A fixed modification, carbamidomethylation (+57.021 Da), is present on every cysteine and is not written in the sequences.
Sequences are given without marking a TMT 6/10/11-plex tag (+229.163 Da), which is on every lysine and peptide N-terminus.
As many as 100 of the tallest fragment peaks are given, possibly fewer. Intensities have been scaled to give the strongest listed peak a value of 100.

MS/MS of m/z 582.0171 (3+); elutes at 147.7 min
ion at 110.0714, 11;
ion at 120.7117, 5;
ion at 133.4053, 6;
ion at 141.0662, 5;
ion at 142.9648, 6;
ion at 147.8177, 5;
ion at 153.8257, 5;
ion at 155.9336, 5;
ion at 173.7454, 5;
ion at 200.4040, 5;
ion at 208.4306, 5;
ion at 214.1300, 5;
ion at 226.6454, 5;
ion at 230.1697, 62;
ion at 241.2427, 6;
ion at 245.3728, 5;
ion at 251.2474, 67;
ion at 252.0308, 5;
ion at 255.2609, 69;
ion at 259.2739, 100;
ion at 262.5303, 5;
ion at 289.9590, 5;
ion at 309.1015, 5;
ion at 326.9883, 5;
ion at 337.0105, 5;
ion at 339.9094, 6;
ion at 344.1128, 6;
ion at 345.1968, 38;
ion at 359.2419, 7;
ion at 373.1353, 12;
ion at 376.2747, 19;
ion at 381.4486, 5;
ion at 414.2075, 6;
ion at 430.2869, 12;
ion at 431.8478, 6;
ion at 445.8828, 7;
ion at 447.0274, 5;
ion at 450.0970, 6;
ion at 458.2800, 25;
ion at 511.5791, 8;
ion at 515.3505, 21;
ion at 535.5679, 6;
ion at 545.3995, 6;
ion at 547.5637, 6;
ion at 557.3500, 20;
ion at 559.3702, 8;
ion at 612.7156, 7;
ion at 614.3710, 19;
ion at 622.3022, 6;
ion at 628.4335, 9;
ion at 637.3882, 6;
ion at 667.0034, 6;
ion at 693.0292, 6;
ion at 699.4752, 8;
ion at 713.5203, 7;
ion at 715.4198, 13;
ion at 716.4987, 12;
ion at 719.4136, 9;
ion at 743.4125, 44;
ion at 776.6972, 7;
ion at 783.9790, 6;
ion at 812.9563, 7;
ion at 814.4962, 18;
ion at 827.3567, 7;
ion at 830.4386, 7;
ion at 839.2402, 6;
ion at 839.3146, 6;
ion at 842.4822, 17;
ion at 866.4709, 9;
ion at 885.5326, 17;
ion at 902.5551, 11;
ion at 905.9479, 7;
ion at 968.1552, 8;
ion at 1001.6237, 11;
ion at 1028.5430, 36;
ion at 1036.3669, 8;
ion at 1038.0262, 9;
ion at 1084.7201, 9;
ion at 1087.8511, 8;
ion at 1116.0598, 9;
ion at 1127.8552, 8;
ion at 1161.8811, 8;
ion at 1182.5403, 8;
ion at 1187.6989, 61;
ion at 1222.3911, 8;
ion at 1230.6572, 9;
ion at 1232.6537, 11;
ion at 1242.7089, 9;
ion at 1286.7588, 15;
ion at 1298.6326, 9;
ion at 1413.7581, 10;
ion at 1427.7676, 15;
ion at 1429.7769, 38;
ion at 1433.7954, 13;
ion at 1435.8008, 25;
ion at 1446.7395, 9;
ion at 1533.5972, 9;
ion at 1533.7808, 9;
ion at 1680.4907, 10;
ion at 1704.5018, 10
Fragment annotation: 230.1697 intact tag, 345.1968 b1, 376.2747 y1, 430.2869 a2, 458.2800 b2, 515.3505 y2-NH3, 557.3500 b3, 614.3710 b4, 628.4335 y3-NH3, 699.4752 y4-NH3, 715.4198 a5, 716.4987 y4, 743.4125 b5, 814.4962 y5-NH3, 842.4822 b6, 885.5326 y6-NH3, 902.5551 y6, 1001.6237 y7, 1028.5430 b8, 1187.6989 y9, 1286.7588 y10
Potential peptides:
#1 DIVGEVADAIRK | very strong, 99%
Bond coverage: 8 of 11
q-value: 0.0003
Species: Mytilus galloprovincialis
Observed mass: 1743.029 Da
Residues the ladder does not order: A7-D8, A9-R11

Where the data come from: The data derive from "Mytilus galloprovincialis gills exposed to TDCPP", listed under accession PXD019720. In terms of species, the sample is from Mytilus galloprovincialis. Conditions of this sample: run type: fraction series; material: gills; mixed conditions: control, solvent control (acetone) and TDCPP 10 µg/L at 7 and 28 days; extract: high pH reversed-phase peptide fraction; fraction: fraction 5. Digested with trypsin. The experiment used LTQ Orbitrap Elite as its mass spectrometer.